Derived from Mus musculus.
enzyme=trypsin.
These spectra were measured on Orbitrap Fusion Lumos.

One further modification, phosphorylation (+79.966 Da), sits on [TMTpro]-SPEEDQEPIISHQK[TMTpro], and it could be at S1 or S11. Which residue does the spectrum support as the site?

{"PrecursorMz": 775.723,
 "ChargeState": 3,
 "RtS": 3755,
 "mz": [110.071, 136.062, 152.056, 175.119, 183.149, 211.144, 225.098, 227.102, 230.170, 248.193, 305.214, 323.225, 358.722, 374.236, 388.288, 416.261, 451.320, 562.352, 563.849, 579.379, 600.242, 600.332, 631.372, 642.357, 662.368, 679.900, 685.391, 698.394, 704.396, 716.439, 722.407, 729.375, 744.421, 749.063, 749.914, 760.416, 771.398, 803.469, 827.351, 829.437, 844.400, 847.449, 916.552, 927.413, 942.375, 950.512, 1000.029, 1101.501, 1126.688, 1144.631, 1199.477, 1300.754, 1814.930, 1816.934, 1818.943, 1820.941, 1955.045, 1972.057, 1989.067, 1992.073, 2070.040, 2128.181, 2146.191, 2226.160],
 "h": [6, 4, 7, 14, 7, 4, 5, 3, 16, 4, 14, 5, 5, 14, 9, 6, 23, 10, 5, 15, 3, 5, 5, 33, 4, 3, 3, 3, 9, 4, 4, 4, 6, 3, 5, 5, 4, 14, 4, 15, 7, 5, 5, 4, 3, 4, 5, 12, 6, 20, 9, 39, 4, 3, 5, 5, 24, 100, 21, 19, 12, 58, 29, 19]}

y4 at 803.469, y7 at 1126.688 and b7 at 1199.477: consistent with S1, not with S11. S1 is the modified position, so the peptide reads [TMTpro]-S[Phospho]PEEDQEPIISHQK[TMTpro].

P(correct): 99%
Fragment ions: 110.071 = Imm-H | 305.214 = tag ion | 358.722 = y3^2 | 451.320 = y1 | 562.352 = y2-17 | 563.849 = y7^2 | 579.379 = y2 | 600.332 = b3-98 | 716.439 = y3 | 729.375 = b4-98 | 749.914 = y10^2 | 803.469 = y4 | 827.351 = b4 | 844.400 = b5-98 | 916.552 = y5 | 942.375 = b5 | 1101.501 = b7-98 | 1126.688 = y7 | 1199.477 = b7